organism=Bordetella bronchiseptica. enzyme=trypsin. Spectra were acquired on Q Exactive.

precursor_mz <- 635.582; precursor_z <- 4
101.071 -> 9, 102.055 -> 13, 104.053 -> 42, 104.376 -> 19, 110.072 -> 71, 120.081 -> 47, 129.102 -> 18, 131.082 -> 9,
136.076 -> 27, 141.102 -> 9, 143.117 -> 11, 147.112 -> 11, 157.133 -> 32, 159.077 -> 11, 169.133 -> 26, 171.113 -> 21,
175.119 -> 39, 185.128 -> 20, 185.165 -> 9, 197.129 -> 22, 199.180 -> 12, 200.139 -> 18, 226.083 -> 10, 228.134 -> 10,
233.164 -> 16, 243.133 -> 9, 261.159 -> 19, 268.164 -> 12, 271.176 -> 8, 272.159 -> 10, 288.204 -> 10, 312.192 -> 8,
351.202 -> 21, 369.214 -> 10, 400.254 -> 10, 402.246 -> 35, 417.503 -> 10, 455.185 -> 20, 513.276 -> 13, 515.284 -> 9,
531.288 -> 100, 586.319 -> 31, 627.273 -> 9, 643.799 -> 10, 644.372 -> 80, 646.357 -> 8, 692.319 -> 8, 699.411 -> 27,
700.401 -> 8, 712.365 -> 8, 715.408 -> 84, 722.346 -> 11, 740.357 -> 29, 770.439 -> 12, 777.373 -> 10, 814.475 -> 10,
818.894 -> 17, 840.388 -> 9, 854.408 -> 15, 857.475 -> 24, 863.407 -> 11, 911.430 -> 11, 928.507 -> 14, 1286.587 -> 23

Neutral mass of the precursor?
Taking the proton mass 1.00728 off the m/z and then multiplying by 4 gives 2538.299 Da.

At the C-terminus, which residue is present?
Arginine (R)

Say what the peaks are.
  175.119 y1 +R
  288.204 y2 +L
  402.246 y3 +N
  531.288 y4 +E
  644.372 y5 +L
  715.408 y6 +A
  814.475 y7 +V
  171.113 b2 +LG
  272.159 b3 +T
  1286.587 b13
  643.799 b13²⁺
  692.319 b14²⁺ +P
  777.373 b16²⁺ +VA
  863.407 b18²⁺ +TA
  271.176 y2-NH3
  513.276 y4-H2O
  818.894 b17-H2O²⁺
  854.408 b18-H2O²⁺
  143.117 a2
  131.082 internal GT-CO
  157.133 internal AL-CO
  159.077 internal GT
  169.133 internal PV-CO
  185.128 internal AL
  197.129 internal PV
  200.139 internal NL-CO
  228.134 internal NL
  243.133 internal LE
  268.164 internal PVA
  369.214 internal PVAT
  102.055 immonium E
  110.072 immonium H
  120.081 immonium F
  136.076 immonium Y

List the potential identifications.
1. LGTFGHGYTASGHPVATAVALENLR: 99%

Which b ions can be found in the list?
b2, b3, b13, b14, b16 and b18.

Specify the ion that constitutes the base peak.
The peak at m/z 531.288 is y4: the last 4 residues (ENLR), charge 1+.

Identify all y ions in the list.
y1, y2, y3, y4, y5, y6 and y7.

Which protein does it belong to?
Aminotransferase, class III (L490_1664, A0ABR4RCC0), residues 315 to 339.